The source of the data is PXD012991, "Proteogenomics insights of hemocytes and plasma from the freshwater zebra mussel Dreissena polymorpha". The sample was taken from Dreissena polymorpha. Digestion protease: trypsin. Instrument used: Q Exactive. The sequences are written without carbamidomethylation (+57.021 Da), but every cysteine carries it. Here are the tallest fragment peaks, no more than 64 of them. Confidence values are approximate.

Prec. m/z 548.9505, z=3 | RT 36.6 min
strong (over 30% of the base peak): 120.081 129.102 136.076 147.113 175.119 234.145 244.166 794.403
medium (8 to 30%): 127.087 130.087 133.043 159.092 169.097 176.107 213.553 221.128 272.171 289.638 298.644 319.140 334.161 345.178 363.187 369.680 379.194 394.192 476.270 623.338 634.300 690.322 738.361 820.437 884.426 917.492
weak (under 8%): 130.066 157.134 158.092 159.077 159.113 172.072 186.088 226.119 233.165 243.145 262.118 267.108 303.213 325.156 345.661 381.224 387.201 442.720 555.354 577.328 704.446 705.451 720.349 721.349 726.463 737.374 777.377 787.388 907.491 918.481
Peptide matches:
1) NKEHSAAIGNFLESK: 99%
PTMs: none; Elemental formula: C71H113N21O24; Intensity explained: 47%; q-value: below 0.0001; Source protein: L-dopachrome isomerase (DPMN_014726, A0A9D4S3R0); Residues: 72-86
Ion assignments: immonium F at 120.081, y1-H2O at 129.102, y1-NH3 at 130.087, y1 at 147.113, b2-NH3 at 226.119, y2 at 234.145, b2 at 243.145, b5-H2O²⁺ at 289.638, b5²⁺ at 298.644, internal GNF at 319.140, b6-H2O²⁺ at 325.156, b6²⁺ at 334.161, y3-H2O at 345.178, y3 at 363.187, b7²⁺ at 369.680, y4 at 476.270, y5 at 623.338, y7-NH3 at 777.377, y7 at 794.403, y8 at 907.491